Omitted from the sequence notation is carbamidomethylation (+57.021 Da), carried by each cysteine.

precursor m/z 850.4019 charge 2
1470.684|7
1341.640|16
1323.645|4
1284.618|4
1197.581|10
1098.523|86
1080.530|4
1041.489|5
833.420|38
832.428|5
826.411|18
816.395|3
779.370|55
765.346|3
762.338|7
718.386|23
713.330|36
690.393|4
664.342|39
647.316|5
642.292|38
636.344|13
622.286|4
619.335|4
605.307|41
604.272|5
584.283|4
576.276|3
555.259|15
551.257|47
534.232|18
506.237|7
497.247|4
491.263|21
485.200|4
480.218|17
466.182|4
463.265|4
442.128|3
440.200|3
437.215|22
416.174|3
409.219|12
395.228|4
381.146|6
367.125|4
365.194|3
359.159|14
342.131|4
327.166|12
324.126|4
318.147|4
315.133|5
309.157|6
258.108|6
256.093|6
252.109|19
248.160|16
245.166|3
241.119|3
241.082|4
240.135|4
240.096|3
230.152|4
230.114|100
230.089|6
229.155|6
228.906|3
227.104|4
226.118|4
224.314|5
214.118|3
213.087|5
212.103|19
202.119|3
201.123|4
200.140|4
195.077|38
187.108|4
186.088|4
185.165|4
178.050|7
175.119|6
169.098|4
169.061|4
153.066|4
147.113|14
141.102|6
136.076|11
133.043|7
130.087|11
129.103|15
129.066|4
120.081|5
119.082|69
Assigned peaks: y1 = 147.113; y2 = 248.160; y3 = 395.228; y4 = 555.259; y5 = 642.292; y6 = 713.330; y7 = 826.411; y9 = 1041.489; y10 = 1098.523; y11 = 1197.581; y12 = 1284.618; y13 = 1341.640; y14 = 1470.684; b2 = 230.114; b3 = 359.159; b4 = 416.174; y1-H2O = 129.103; y1-NH3 = 130.087; y2-H2O = 230.152; y10-H2O = 1080.530; y13-H2O = 1323.645; b2-H2O = 212.103; b2-NH3 = 213.087; b3-NH3 = 342.131; b5-H2O = 485.200; a2 = 202.119; imm. F = 120.081; imm. C(cam) = 133.043
Rank 1: TQEGSVGSQIASCFTK
Estimated probability: 0.99
PTMs: only the fixed ones | Chemical formula: C70H114N20O27S | Share of listed intensity explained: 40% | Bonds covered: 13 of 15 | Species: Sordaria macrospora | Precursor neutral mass: 1698.789 Da | Stretches of unproven order: T1-Q2, S8-Q9

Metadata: The sample was prepared from Sordaria macrospora. Sample details: material: mycelium, biotin affinity-enriched proteins; medium: Biomalt maize medium. Digested with trypsin. Mass spectrometer: Q Exactive HF. Fragments with a clear isotope pattern were recalculated as singly charged ions.